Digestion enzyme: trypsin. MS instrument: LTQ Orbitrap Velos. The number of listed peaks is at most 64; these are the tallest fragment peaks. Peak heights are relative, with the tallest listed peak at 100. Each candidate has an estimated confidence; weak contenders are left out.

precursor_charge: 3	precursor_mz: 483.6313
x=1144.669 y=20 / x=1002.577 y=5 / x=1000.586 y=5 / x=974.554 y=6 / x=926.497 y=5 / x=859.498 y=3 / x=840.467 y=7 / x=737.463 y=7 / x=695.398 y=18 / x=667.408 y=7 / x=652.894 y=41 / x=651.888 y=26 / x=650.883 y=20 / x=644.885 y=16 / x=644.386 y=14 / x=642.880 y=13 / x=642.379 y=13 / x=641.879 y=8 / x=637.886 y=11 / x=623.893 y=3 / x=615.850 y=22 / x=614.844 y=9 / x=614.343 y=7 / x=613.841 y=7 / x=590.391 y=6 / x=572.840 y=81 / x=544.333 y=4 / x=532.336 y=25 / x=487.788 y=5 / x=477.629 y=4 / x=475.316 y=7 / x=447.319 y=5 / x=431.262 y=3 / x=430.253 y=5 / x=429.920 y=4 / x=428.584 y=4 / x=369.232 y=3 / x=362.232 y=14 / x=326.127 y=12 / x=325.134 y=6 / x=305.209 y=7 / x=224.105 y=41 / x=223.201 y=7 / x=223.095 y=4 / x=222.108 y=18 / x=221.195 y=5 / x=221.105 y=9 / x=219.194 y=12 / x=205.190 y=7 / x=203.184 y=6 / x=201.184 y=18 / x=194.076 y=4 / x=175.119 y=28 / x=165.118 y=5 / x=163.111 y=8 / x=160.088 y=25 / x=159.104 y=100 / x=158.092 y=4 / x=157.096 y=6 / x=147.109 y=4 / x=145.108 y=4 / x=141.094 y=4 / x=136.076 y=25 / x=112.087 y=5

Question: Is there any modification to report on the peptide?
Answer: Yes. Reportable: an iTRAQ 8-plex tag on the N-terminus and an iTRAQ 8-plex tag on K6.

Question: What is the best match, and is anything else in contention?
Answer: [iTRAQ8plex]-GLGYFK[iTRAQ8plex]R
How sure: firm, 98%

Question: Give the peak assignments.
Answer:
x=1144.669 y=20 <?> / x=1002.577 y=5 <?> / x=1000.586 y=5 <?> / x=974.554 y=6 <?> / x=926.497 y=5 <?> / x=859.498 y=3 <?> / x=840.467 y=7 <?> / x=737.463 y=7 <y(3)-NH3> / x=695.398 y=18 <b(4)> / x=667.408 y=7 <a(4)> / x=652.894 y=41 <?> / x=651.888 y=26 <?> / x=650.883 y=20 <?> / x=644.885 y=16 <?> / x=644.386 y=14 <?> / x=642.880 y=13 <?> / x=642.379 y=13 <?> / x=641.879 y=8 <?> / x=637.886 y=11 <b(6)++> / x=623.893 y=3 <?> / x=615.850 y=22 <?> / x=614.844 y=9 <?> / x=614.343 y=7 <?> / x=613.841 y=7 <?> / x=590.391 y=6 <y(2)-NH3> / x=572.840 y=81 <?> / x=544.333 y=4 <y(6)++> / x=532.336 y=25 <b(3)> / x=487.788 y=5 <y(5)++> / x=477.629 y=4 <prec-H2O+++> / x=475.316 y=7 <b(2)> / x=447.319 y=5 <a(2)> / x=431.262 y=3 <?> / x=430.253 y=5 <?> / x=429.920 y=4 <?> / x=428.584 y=4 <?> / x=369.232 y=3 <y(3)-NH3++> / x=362.232 y=14 <b(1)> / x=326.127 y=12 <?> / x=325.134 y=6 <?> / x=305.209 y=7 <tag ion> / x=224.105 y=41 <?> / x=223.201 y=7 <?> / x=223.095 y=4 <?> / x=222.108 y=18 <?> / x=221.195 y=5 <?> / x=221.105 y=9 <?> / x=219.194 y=12 <?> / x=205.190 y=7 <?> / x=203.184 y=6 <?> / x=201.184 y=18 <?> / x=194.076 y=4 <?> / x=175.119 y=28 <y(1)> / x=165.118 y=5 <?> / x=163.111 y=8 <?> / x=160.088 y=25 <?> / x=159.104 y=100 <?> / x=158.092 y=4 <y(1)-NH3> / x=157.096 y=6 <?> / x=147.109 y=4 <?> / x=145.108 y=4 <?> / x=141.094 y=4 <?> / x=136.076 y=25 <Imm-Y> / x=112.087 y=5 <Imm-R-NH3>

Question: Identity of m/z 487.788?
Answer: The peak at m/z 487.788 is the ion y(5)++, which here means the last 5 residues (GYFKR), charge 2+.

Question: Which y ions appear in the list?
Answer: y1, y5 and y6.